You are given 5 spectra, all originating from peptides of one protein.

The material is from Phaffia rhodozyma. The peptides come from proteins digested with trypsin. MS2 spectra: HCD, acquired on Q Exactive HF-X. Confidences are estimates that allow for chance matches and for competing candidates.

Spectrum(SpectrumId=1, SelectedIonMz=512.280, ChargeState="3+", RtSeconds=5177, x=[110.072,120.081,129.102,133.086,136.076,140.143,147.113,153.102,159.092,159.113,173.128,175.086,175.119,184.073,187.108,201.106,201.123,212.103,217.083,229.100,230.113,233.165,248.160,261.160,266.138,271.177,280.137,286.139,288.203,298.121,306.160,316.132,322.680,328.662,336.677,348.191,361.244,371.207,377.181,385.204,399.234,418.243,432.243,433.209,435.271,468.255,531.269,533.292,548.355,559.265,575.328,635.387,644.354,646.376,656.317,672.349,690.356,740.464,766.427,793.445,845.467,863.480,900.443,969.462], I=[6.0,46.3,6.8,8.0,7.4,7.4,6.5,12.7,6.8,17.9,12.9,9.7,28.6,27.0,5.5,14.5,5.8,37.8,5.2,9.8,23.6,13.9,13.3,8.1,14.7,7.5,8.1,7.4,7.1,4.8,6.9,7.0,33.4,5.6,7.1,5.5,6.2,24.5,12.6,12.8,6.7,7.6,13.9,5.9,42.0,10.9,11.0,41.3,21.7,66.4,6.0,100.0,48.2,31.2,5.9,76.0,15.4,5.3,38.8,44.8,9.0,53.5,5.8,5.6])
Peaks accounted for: 175.119 y1+ +R, 288.203 y2+ +L, 435.271 y3+ +F, 548.355 y4+ +I, 635.387 y5+ +S, 766.427 y6+ +M, 863.480 y7+ +P, 432.243 y7++, 399.234 b3+ +LRE, 559.265 b4+ +C(cam), 280.137 b4++, 672.349 b5+ +L, 336.677 b5++, 385.204 b6++ +P, 900.443 b7+ +M, 271.177 y2-NH3+, 418.243 y3-NH3+, 845.467 y7-H2O+, 969.462 b8-H2O+, 531.269 a4+, 644.354 a5+, 173.128 SI-CO internal, 201.106 PM-CO internal, 201.123 SI internal, 229.100 PM internal, 233.165 IF-CO internal, 261.160 IF internal, 298.121 PMS-H2O internal, 316.132 PMS internal, 348.191 SIF internal, 120.081 imm(F)
Peptide: LREC(cam)LPMSIFLR, probability 99%

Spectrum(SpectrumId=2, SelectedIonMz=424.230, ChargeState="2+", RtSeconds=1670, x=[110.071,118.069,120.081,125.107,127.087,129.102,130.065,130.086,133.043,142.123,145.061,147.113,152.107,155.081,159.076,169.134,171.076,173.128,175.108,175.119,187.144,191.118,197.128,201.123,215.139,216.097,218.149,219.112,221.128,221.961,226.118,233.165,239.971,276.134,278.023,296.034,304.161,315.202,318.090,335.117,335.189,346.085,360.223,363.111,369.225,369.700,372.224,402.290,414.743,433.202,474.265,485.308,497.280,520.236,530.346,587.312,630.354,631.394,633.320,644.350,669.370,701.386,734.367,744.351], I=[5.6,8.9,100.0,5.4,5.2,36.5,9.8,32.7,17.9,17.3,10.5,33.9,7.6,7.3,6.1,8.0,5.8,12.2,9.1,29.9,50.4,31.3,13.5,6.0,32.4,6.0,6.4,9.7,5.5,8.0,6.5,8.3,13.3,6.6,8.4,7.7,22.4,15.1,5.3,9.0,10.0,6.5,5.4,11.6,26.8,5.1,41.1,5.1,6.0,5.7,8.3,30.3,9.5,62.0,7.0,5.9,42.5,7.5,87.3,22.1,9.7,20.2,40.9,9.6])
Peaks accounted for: 175.119 y1+ +R, 304.161 y2+ +E, 433.202 y3+ +E, 520.236 y4+ +S, 633.320 y5+ +I, 734.367 y6+ +T, 215.139 b2+ +LT, 197.128 b2-H2O+, 187.144 a2+
Peptide: LTISEER, probability 99%

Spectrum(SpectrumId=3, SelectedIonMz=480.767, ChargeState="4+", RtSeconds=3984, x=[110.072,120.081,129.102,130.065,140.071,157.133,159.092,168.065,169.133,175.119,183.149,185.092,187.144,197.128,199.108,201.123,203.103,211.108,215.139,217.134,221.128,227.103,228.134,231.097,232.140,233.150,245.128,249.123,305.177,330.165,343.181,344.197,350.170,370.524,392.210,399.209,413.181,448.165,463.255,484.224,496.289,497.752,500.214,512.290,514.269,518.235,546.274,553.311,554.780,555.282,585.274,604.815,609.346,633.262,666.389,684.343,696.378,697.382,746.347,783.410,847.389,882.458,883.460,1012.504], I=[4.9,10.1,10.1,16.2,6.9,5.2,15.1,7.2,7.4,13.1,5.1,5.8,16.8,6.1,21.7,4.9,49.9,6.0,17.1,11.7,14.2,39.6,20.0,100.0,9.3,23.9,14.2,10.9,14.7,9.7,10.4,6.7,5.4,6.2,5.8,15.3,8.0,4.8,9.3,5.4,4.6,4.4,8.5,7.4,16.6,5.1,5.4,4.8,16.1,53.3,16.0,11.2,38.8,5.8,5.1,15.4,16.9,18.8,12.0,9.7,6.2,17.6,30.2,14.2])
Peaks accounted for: 175.119 y1+ +R, 232.140 y2+ +G, 484.224 y4+ +HD, 585.274 y5+ +T, 684.343 y6+ +V, 783.410 y7+ +V, 392.210 y7++, 514.269 y9++ +PF, 343.181 y9+++, 228.134 b2+ +VQ, 211.108 b2-NH3+, 344.197 VPF internal, 496.289 PK(gg)GV internal, 110.072 imm(H), 120.081 imm(F)
Peptide: VQLGPK(gg)GVPFVVTHDGR, probability 99%
Looks chimeric with: TEVPEWSPLSHR/3 at m/z 479.91, with 231.097 b2+, 330.165 b3+, 399.209 y3+, 512.290 y4+, 609.346 y5+, 696.378 y6+, 882.458 y7+

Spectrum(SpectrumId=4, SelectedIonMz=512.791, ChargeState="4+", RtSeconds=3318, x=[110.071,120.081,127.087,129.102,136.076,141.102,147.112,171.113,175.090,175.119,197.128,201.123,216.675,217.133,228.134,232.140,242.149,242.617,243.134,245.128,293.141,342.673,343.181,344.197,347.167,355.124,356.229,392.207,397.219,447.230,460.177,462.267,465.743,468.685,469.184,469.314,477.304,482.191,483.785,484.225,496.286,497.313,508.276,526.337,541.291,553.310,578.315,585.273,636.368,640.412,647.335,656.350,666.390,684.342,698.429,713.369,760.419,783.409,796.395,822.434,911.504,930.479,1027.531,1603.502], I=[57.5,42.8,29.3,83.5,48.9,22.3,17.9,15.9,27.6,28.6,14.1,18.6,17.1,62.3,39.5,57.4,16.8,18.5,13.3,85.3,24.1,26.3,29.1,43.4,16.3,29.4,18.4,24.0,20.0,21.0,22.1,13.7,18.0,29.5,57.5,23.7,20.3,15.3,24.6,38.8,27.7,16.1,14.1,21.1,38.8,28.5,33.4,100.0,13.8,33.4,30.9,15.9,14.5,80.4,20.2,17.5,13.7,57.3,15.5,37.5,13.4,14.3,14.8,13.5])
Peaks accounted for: 175.119 y1+ +R, 232.140 y2+ +G, 347.167 y3+ +D, 484.225 y4+ +H, 242.617 y4++, 585.273 y5+ +T, 293.141 y5++, 684.342 y6+ +V, 342.673 y6++, 783.409 y7+ +V, 392.207 y7++, 930.479 y8+ +F, 465.743 y8++, 1027.531 y9+ +P, 343.181 y9+++, 508.276 y13+++, 356.229 b3+ +KVQ, 469.314 b4+ +L, 526.337 b5+ +G, 344.197 VPF internal, 397.219 GPK(gg) internal, 496.286 PK(gg)GV internal, 110.071 imm(H), 120.081 imm(F)
Peptide: KVQLGPK(gg)GVPFVVTHDGR, probability 99%

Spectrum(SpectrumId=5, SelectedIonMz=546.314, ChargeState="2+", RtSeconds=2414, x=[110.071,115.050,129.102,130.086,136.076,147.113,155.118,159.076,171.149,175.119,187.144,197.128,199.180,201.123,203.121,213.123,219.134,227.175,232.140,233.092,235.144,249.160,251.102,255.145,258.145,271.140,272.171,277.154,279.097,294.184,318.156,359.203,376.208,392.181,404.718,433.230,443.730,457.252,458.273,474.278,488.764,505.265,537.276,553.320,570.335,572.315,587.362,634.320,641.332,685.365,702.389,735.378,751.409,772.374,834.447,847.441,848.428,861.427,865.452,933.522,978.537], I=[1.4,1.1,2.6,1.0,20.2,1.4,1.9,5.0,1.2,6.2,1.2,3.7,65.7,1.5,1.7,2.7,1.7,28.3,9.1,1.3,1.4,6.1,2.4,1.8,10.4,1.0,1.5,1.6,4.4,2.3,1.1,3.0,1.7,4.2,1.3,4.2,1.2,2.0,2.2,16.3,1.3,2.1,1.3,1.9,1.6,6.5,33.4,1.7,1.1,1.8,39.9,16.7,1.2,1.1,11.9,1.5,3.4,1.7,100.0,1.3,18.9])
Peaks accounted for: 175.119 y1+ +R, 232.140 y2+ +G, 474.278 y3+ +K(gg), 587.362 y4+ +I, 294.184 y4++, 702.389 y5+ +D, 865.452 y6+ +Y, 433.230 y6++, 978.537 y7+ +L, 227.175 b2+ +IL, 505.265 b4+ +YD, 457.252 y3-NH3+, 570.335 y4-NH3+, 685.365 y5-NH3+, 847.441 y6-H2O+, 848.428 y6-NH3+, 199.180 a2+, 249.160 LY-CO internal, 251.102 YD-CO internal, 277.154 LY internal, 279.097 YD internal, 392.181 LYD internal, 136.076 imm(Y)
Peptide: ILYDIK(gg)GR, probability 99%
Looks chimeric with: TGVVYNVSPR/2 at m/z 546.30, with 159.076 b2+, 258.145 b3+, 272.171 y2+, 359.203 y3+, 458.273 y4+, 572.315 y5+, 634.320 b6+, 735.378 y6+, 834.447 y7+

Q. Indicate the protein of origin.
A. 40S ribosomal protein S4 (A0A0F7SUM4).

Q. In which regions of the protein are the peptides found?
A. LRECLPMSIFLR (38-49), ILYDIKGR (101-108), KVQLGPKGVPFVVTHDGR (128-145), VQLGPKGVPFVVTHDGR (129-145), LTISEER (246-252).

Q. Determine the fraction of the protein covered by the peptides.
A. 45 of the 261 residues, or 17%.